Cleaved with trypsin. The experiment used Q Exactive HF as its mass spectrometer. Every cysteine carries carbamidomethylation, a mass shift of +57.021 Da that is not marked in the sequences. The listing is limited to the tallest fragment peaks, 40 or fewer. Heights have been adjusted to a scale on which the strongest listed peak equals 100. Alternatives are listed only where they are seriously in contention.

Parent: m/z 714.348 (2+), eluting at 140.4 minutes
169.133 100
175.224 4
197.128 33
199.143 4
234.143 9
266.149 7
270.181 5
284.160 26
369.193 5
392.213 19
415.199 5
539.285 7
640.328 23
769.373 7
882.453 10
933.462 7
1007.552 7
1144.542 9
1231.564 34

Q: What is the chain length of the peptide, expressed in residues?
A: The peptide is 13 residues long.

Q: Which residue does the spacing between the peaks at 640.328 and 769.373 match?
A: Gap 129.045: glutamate (E), residue mass 129.043.

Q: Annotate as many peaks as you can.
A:
- 234.143: y2 +SK
- 392.213: y4 +GT
- 539.285: y5 +F
- 640.328: y6 +T
- 769.373: y7 +E
- 882.453: y8 +I
- 1144.542: y10 +MM
- 1231.564: y11 +S
- 197.128: b2 +PV
- 284.160: b3 +S
- 415.199: b4 +M
- 266.149: b3-18
- 169.133: a2

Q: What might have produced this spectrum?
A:
  PVSMMIETFGTSK (99%)

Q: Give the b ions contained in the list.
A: b2, b3 and b4.

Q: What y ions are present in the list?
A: y2, y4, y5, y6, y7, y8, y10 and y11.

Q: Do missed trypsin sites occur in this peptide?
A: Missed sites: 0.